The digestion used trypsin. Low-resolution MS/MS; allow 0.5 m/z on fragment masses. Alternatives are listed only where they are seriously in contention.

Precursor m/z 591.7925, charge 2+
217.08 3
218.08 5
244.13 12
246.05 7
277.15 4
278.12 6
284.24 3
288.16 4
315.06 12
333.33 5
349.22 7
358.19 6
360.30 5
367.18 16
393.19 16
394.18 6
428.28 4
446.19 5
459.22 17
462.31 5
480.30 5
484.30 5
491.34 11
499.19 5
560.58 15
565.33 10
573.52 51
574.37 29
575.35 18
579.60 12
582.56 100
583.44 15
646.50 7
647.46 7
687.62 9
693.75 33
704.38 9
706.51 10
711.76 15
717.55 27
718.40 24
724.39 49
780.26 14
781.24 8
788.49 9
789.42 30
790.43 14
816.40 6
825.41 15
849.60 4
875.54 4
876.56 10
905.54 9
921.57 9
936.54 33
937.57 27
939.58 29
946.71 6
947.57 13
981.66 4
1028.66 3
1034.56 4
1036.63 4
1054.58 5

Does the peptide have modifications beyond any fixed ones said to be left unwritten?
Yes. What should be reported: carbamidomethylation on the N-terminus.

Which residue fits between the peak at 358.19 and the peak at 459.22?
The gap comes to 101.03. The residue that fits is threonine (T), residue mass 101.05.

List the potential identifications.
  [Carbamidomethyl]-ADNTPFIGYK: 85%
  other: 15%

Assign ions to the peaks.
244.13 is b2; 349.22 is y3-H2O; 358.19 is b3; 367.18 is y3; 459.22 is b4; 462.31 is y4-H2O; 480.30 is y4; 582.56 is p-H2O^2; 724.39 is y6; 816.40 is b7; 825.41 is y7; 939.58 is y8; 1054.58 is y9

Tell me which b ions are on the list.
b2, b3, b4 and b7.

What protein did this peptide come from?
Dihydroorotase (pyrC, P65905), residues 395 to 404.

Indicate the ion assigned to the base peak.
Ion: p-H2O^2. m/z: 582.56. Corresponds to the whole peptide after loss of water.